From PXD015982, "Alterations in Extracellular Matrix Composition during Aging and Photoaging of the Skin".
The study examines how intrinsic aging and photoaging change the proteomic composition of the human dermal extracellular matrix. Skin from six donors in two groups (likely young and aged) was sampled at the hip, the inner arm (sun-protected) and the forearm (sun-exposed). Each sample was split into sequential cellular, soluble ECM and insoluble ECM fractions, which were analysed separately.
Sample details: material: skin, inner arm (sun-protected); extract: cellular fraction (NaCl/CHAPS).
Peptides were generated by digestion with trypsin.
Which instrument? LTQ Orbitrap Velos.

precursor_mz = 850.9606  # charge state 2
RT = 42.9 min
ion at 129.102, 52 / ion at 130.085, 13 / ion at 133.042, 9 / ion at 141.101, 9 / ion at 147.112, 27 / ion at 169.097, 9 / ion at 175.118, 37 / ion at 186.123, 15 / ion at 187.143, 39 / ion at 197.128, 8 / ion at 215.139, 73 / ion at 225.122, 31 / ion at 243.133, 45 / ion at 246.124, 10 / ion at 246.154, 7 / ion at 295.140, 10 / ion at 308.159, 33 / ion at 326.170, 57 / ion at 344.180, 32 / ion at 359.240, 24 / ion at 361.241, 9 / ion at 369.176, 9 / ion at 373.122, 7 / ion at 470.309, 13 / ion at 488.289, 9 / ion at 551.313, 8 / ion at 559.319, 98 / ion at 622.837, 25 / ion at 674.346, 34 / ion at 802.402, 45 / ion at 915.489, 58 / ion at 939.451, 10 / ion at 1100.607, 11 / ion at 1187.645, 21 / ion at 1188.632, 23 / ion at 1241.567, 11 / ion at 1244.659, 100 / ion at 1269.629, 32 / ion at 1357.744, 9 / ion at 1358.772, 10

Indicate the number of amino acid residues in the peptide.
Length: 15 residues.

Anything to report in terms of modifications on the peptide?
Yes, the following: carbamidomethylation on K7.

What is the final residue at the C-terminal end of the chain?
Arginine [R].

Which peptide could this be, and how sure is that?
1. ELTIGSK[+57.0215]LQDAEIAR (90%)

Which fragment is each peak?
y11+: 1244.659
y5+: 559.319
a2+: 215.139
y8+: 915.489
b3-H2O+: 326.170
b2+: 243.133
y7+: 802.402
y1+: 175.118
y6+: 674.346
b3+: 344.180
b2-H2O+: 225.122
y11++: 622.837
y3+: 359.240
y10+: 1187.645
y9+: 1100.607
y12+: 1357.744
y4+: 488.289
y2+: 246.154

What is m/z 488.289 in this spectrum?
Ion y4+ is the peak at m/z 488.289: the last 4 residues (EIAR), charge 1+.

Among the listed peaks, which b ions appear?
b2 and b3.

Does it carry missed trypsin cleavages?
The peptide contains none.